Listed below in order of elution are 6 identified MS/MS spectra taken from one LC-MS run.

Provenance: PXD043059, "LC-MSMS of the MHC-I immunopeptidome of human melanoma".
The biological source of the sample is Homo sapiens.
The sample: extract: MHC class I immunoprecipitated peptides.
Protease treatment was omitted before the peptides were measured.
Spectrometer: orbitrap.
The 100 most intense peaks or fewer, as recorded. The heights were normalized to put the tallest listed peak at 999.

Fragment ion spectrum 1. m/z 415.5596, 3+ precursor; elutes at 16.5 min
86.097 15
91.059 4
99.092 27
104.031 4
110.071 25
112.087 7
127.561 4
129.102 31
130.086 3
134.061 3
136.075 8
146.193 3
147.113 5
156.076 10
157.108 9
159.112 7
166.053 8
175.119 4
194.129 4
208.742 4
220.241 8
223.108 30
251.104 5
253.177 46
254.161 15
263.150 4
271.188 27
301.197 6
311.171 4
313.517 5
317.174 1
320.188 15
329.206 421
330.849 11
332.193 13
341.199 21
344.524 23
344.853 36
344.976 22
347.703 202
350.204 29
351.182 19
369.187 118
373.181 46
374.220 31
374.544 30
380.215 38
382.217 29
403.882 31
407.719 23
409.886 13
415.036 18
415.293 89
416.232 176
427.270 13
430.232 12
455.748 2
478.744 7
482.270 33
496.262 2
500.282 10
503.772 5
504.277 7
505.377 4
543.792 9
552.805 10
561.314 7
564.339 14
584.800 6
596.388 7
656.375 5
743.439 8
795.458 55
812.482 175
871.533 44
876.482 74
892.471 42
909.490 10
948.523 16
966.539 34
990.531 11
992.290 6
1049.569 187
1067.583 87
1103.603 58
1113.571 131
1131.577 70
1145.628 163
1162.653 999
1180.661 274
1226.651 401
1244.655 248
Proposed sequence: RPDRRERM[+15.9949]L, 90%
Calculated mass: 1243.6568 Da
Precursor mass error: +0.2 ppm
Fragment annotation: 876.482 is y6; 496.262 is y7^2; 254.161 is b2; 369.187 is b3; 263.150 is b4^2; 341.199 is b5^2; 966.539 is b7; 1113.571 is b8; 500.282 is y4-CH4SO; 812.482 is y6-CH4SO; 430.232 is y6-NH3^2; 332.193 is b5-H2O^2; 948.523 is b7-H2O; 1049.569 is b8-CH4SO; 409.886 is parent-NH3^3; 86.097 is L/I immonium; 112.087 is R-NH3 immonium

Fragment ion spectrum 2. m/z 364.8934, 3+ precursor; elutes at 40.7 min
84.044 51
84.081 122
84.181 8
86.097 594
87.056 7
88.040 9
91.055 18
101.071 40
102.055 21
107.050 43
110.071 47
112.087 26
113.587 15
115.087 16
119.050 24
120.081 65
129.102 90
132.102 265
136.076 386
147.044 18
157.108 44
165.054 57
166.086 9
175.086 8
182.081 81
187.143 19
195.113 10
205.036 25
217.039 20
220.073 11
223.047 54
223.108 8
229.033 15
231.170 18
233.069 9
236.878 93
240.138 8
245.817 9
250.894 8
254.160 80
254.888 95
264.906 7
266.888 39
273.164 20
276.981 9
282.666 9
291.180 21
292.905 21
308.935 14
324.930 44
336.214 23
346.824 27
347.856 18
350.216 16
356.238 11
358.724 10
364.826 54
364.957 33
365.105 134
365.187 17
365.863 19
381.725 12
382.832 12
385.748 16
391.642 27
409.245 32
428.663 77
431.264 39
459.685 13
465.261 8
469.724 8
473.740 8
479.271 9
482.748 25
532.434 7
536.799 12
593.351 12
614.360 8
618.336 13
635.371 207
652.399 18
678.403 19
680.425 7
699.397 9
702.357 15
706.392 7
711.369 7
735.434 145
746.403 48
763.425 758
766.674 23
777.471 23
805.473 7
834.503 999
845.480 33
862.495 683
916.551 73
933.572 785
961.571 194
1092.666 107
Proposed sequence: RPPQRQVVL, 99%
Calculated mass: 1091.6564 Da
Precursor mass error: +1.8 ppm
Fragment annotation: 132.102 is y1; 231.170 is y2; 254.160 is b2; 479.271 is b4; 240.138 is b4^2; 635.371 is b5; 763.425 is b6; 862.495 is b7; 961.571 is b8; 618.336 is b5-NH3; 746.403 is b6-NH3; 845.480 is b7-NH3; 735.434 is a6; 834.503 is a7; 933.572 is a8; 1092.666 is parent; 195.113 is int PP; 84.044 is Q-NH3 immonium; 86.097 is L/I immonium; 101.071 is Q immonium; 112.087 is R-NH3 immonium

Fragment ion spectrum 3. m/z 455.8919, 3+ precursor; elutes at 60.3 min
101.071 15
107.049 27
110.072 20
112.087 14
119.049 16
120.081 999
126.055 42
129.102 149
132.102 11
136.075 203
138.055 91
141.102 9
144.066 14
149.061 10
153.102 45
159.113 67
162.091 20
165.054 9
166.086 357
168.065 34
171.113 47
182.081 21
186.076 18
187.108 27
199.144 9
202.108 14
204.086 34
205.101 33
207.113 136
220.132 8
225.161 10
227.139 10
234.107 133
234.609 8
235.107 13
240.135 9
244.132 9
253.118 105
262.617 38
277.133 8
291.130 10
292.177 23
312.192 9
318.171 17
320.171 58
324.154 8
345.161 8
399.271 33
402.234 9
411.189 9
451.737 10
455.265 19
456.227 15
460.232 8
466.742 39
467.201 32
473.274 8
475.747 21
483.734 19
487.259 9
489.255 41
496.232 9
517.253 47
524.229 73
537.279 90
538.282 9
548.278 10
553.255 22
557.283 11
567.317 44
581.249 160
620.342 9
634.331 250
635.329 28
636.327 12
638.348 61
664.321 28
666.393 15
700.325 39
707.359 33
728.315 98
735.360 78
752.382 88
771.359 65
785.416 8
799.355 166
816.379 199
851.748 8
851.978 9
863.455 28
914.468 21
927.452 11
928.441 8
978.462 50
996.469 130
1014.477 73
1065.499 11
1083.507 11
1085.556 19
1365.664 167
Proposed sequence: RYM[+15.9949]GGFAKSVSF, 99%
Calculated mass: 1364.6547 Da
Precursor mass error: -0.6 ppm
Fragment annotation: 166.086 is y1; 253.118 is y2; 567.317 is y5; 638.348 is y6; 785.416 is y7; 320.171 is b2; 467.201 is b3; 234.107 is b3^2; 524.229 is b4; 262.617 is b4^2; 581.249 is b5; 291.130 is b5^2; 728.315 is b6; 799.355 is b7; 927.452 is b8; 1014.477 is b9; 557.283 is b10^2; 235.107 is y2-H2O; 620.342 is y6-H2O; 460.232 is b4-CH4SO; 517.253 is b5-CH4SO; 664.321 is b6-CH4SO; 735.360 is b7-CH4SO; 863.455 is b8-CH4SO; 996.469 is b9-H2O; 548.278 is b10-H2O^2; 292.177 is a2; 496.232 is a4; 553.255 is a5; 700.325 is a6; 771.359 is a7; 1365.664 is parent; 159.113 is int SV-CO; 187.108 is int SV; 402.234 is int KSVS; 112.087 is R-NH3 immonium; 120.081 is F immonium; 136.075 is Y immonium; 234.609 is b3^2 isotope

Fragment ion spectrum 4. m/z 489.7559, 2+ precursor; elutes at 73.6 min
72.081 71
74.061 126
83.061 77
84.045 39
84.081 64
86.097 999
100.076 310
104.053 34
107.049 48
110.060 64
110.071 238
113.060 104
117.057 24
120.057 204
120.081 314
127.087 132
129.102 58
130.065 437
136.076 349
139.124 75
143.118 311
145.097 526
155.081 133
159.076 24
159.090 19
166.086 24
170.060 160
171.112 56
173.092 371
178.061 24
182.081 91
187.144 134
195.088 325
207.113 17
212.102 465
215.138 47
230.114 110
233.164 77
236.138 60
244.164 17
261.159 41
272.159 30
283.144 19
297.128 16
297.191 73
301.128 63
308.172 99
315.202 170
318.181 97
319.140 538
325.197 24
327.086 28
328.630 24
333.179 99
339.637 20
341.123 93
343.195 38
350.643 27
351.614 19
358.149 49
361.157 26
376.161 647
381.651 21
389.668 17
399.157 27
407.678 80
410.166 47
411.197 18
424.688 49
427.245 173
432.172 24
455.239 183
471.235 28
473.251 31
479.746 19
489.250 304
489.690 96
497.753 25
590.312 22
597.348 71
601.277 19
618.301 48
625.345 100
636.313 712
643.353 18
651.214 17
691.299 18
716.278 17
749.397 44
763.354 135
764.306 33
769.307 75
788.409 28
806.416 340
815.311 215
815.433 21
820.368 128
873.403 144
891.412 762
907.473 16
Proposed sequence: ATGIFIGHY, 99%
Calculated mass: 977.4971 Da
Precursor mass error: +0.2 ppm
Fragment annotation: 182.081 is y1; 319.140 is y2; 376.161 is y3; 636.313 is y5; 749.397 is y6; 806.416 is y7; 907.473 is y8; 173.092 is b2; 230.114 is b3; 343.195 is b4; 301.128 is y2-H2O; 358.149 is y3-H2O; 471.235 is y4-H2O; 155.081 is b2-H2O; 212.102 is b3-H2O; 145.097 is a2; 315.202 is a4; 143.118 is int GI-CO; 159.076 is int TG; 171.112 is int GI; 195.088 is int GH; 233.164 is int IF-CO; 261.159 is int IF; 272.159 is int TGI; 308.172 is int IGH; 318.181 is int GIF; 455.239 is int FIGH; 74.061 is T immonium; 86.097 is L/I immonium; 110.071 is H immonium; 120.081 is F immonium; 136.076 is Y immonium

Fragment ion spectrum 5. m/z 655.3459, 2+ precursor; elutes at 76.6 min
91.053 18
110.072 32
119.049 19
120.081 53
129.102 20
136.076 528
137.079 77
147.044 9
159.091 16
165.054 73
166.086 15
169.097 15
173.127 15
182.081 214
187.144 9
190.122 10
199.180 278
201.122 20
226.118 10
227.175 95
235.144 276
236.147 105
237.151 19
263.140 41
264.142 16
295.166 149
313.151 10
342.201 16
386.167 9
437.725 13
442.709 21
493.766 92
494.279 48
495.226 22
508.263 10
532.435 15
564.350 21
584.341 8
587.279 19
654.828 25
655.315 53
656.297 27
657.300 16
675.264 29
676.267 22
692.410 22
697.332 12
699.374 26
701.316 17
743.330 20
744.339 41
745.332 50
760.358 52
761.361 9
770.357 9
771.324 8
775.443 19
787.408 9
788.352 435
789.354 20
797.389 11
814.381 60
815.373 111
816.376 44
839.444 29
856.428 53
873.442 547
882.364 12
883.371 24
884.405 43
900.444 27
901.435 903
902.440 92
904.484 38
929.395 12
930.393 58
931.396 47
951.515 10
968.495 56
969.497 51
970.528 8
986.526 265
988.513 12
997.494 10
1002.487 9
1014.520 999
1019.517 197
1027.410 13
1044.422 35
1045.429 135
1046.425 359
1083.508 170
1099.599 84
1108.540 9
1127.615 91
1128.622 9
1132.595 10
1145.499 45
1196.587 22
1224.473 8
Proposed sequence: LLDEM[+15.9949]QRLLY, 99%
Calculated mass: 1308.6748 Da
Precursor mass error: +1.9 ppm
Fragment annotation: 182.081 is y1; 295.166 is y2; 564.350 is y4; 692.410 is y5; 839.444 is y6; 968.495 is y7; 1083.508 is y8; 1196.587 is y9; 227.175 is b2; 342.201 is b3; 508.263 is b8^2; 775.443 is y6-CH4SO; 904.484 is y7-CH4SO; 1019.517 is y8-CH4SO; 1132.595 is y9-CH4SO; 199.180 is a2; 136.076 is Y immonium; 137.079 is Y immonium isotope; 969.497 is y7 isotope

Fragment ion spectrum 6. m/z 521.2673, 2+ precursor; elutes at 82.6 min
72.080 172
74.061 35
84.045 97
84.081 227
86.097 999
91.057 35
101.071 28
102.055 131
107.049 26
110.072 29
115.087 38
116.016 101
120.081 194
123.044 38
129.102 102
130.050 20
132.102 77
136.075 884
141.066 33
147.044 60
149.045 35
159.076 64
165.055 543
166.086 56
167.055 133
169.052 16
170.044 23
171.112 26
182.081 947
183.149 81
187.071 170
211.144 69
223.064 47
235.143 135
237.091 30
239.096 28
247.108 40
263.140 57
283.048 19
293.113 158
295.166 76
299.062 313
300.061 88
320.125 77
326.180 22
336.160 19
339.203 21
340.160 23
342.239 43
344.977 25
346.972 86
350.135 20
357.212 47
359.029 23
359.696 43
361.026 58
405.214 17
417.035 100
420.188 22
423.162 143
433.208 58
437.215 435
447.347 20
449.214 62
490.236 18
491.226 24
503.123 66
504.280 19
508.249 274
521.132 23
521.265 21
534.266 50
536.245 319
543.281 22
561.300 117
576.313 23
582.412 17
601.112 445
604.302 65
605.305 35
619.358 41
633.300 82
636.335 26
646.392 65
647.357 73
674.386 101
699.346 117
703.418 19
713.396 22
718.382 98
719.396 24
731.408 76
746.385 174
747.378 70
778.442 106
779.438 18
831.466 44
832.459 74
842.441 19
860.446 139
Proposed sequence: KLDFGIGEY, 99%
Calculated mass: 1040.5179 Da
Precursor mass error: +2.1 ppm
Fragment annotation: 182.081 is y1; 357.212 is b3; 504.280 is b4; 561.300 is b5; 674.386 is b6; 731.408 is b7; 860.446 is b8; 293.113 is y2-H2O; 350.135 is y3-H2O; 339.203 is b3-H2O; 713.396 is b7-H2O; 842.441 is b8-H2O; 646.392 is a6; 832.459 is a8; 521.265 is parent^2; 320.125 is int DFG; 433.208 is int LDFG; 84.045 is E-H2O immonium; 84.081 is K-NH3 immonium; 86.097 is L/I immonium; 102.055 is E immonium; 120.081 is F immonium; 136.075 is Y immonium